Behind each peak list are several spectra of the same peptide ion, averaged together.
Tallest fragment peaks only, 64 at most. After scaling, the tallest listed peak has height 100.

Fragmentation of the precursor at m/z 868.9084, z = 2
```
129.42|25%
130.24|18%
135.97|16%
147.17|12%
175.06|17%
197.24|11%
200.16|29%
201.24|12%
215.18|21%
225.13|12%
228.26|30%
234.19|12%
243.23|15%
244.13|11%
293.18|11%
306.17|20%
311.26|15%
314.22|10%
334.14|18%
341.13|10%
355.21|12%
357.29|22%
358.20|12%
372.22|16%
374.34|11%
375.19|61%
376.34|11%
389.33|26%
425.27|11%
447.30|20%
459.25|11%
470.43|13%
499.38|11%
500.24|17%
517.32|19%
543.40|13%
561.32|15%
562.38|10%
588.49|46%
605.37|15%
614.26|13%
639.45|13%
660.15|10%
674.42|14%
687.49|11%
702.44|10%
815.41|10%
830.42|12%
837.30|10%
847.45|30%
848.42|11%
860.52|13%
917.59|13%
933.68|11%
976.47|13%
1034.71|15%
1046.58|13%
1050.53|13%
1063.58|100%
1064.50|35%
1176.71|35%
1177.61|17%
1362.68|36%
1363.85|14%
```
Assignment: NLM(+15.99)WISEC(+57.02)VAQNQK 99%
Modifications: oxidation on M3 and carbamidomethylation on C8
Elemental formula: C73H117N21O24S2
Calculated monoisotopic mass: 1735.8022 Da
Share of listed intensity explained: 55%
Backbone bonds with an ion: 11 of 13
Stretches of unproven order: N1-L2, N12-Q13
Annotation: 147.17 -> y1, 200.16 -> a2, 228.26 -> b2, 357.29 -> b3-H2O, 375.19 -> b3, 376.34 -> b3 M+1, 389.33 -> y3, 499.38 -> y4-H2O, 517.32 -> y4, 543.40 -> b4-H2O, 561.32 -> b4, 588.49 -> y5, 674.42 -> b5, 687.49 -> y6, 847.45 -> y7, 848.42 -> y7 M+1, 976.47 -> y8, 1046.58 -> y9-NH3, 1050.53 -> b8, 1063.58 -> y9, 1064.50 -> y9 M+1, 1176.71 -> y10, 1177.61 -> y10 M+1, 1362.68 -> y11, 1363.85 -> y11 M+1

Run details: Sample source (organism): Zea mays. Acquired with HCD fragmentation. Expect fragment mass errors of up to 0.5 m/z.